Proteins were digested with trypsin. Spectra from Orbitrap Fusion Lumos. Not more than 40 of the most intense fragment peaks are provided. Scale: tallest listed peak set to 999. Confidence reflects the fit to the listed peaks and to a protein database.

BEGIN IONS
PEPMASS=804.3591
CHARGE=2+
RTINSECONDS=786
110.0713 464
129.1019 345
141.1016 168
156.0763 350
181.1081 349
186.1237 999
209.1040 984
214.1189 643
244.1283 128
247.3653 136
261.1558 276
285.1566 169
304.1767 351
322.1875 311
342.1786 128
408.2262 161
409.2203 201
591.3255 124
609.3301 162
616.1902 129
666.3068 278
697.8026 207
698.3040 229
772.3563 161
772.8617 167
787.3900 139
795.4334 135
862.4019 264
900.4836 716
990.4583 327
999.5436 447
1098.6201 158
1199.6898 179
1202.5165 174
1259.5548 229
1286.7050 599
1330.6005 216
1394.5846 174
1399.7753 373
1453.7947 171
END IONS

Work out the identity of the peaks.
261.1558 [y2] | 408.2262 [y3] | 862.4019 [y7] | 990.4583 [y9] | 1394.5846 [y13] | 697.8026 [y13++] | 214.1189 [b2] | 285.1566 [b3] | 342.1786 [b4] | 129.1019 [y1-H2O] | 244.1283 [y2-NH3] | 1330.6005 [y13-CH4SO] | 186.1237 [a2] | 772.3563 [parent-CH4SO++] | 110.0713 [H immonium] | 698.3040 [y13++ isotope] | 772.8617 [parent-CH4SO++ isotope]

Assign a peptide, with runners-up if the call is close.
NVAGM(+15.99)EGAHSTEFNK
P(correct): 0.99